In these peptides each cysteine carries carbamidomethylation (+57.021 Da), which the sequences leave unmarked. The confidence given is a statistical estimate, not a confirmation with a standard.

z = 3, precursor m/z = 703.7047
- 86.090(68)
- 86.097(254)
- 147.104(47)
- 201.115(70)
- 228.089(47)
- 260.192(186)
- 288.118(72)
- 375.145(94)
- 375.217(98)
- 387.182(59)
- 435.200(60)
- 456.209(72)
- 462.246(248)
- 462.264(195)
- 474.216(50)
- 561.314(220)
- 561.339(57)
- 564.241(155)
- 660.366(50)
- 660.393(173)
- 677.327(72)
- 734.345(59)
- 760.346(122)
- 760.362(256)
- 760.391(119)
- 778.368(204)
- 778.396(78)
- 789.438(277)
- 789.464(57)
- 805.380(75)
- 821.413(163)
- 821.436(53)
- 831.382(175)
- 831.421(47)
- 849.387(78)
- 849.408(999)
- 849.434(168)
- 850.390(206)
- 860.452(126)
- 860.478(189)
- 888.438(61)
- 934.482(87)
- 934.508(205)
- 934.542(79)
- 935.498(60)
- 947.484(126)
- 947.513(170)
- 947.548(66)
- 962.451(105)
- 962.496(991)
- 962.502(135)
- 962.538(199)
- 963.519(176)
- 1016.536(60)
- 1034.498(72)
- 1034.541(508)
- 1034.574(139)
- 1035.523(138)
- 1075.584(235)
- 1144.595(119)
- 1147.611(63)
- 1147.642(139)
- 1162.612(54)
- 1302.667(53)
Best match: RYDELTALLSSAEVVSDIK
ID confidence: 0.99
Chemical formula: C92H153N23O33
Explained intensity: 64%
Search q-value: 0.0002
From protein: Peptide chain release factor 1 (prfA, P55998)
Residues: 14-32
Taxon: Helicobacter pylori
Order not shown by the fragments: R1-D3, I18-K19
Annotated peaks:
260.192: y(2)
375.217: y(3)
462.264: y(4)
561.314: y(5)
660.393: y(6)
789.438: y(7)
860.478: y(8)
947.513: y(9)
1034.541: y(10)
1147.611: y(11)
435.200: b(3)
564.241: b(4)
677.327: b(5)
778.368: b(6)
849.408: b(7)
962.496: b(8)
1075.584: b(9)
1162.612: b(10)
1016.536: y(10)-H2O
760.362: b(6)-H2O
831.382: b(7)-H2O
1144.595: b(10)-H2O
1302.667: b(12)-H2O
821.413: a(7)
934.508: a(8)
288.118: SAE internal
387.182: SAEV internal
86.097: imm L/I
935.498: a(8) M+1

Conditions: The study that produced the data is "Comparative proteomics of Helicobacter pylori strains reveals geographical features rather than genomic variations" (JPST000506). Experimental condition: organism: Helicobacter pylori. The digesting enzyme was trypsin.